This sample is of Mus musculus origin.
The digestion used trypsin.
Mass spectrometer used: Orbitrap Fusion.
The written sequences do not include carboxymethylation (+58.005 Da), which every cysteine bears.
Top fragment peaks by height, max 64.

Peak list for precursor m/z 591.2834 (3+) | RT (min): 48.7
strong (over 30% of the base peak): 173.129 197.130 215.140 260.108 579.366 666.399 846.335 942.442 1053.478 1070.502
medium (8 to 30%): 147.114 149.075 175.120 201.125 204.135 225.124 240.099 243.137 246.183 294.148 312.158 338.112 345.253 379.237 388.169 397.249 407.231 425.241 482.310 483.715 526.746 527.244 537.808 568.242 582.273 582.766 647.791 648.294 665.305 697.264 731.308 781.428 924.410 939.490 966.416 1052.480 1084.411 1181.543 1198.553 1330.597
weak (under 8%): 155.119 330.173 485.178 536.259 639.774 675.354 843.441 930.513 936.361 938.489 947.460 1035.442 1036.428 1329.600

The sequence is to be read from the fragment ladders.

With m/z 591.2834 and charge 3+, the precursor has a neutral mass of 1770.828 Da.

The y ions, taken from the C-terminus, build up from water plus a proton (19.018):
y1 147.114: +128.096 = K
y2 246.183: +99.069 = V
y3 345.253: +99.070 = V
y4 482.310: +137.057 = H
y5 579.366: +97.056 = P
y6 666.399: +87.033 = S
y7 781.428: +115.029 = D
y8 942.442: +161.014 = C(+58.01)
y9 1070.502: +128.060 = Q
y10 1198.553: +128.051 = Q
y11 1329.600: +131.047 = M
Whole peptide (MH+) minus the last y ion: 442.24 = a gap, not read here

Reading, N- to C-terminus: <442.24>MQQCDSPHVVK (unresolved stretches are given as masses).

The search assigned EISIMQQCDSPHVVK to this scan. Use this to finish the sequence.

442.24 = EISI (calculated 442.243)
The whole peptide comes to 1770.828 Da, against 1770.828 measured.

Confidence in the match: 0.99
Interpreted peaks:
- 147.114: y1
- 173.129: y3 2+
- 201.125: int IS
- 215.140: a2
- 225.124: b2-H2O
- 243.137: b2
- 246.183: y2
- 260.108: int MQ
- 312.158: b3-H2O
- 345.253: y3
- 388.169: int MQQ
- 425.241: b4-H2O
- 482.310: y4
- 526.746: y9-H2O 2+
- 527.244: y9-NH3 2+
- 579.366: y5
- 665.305: y11 2+
- 666.399: y6
- 781.428: y7
- 942.442: y8
- 1052.480: y9-H2O
- 1053.478: y9-NH3
- 1070.502: y9
- 1181.543: y10-NH3
- 1198.553: y10
- 1329.600: y11
- 1330.597: y11 M+1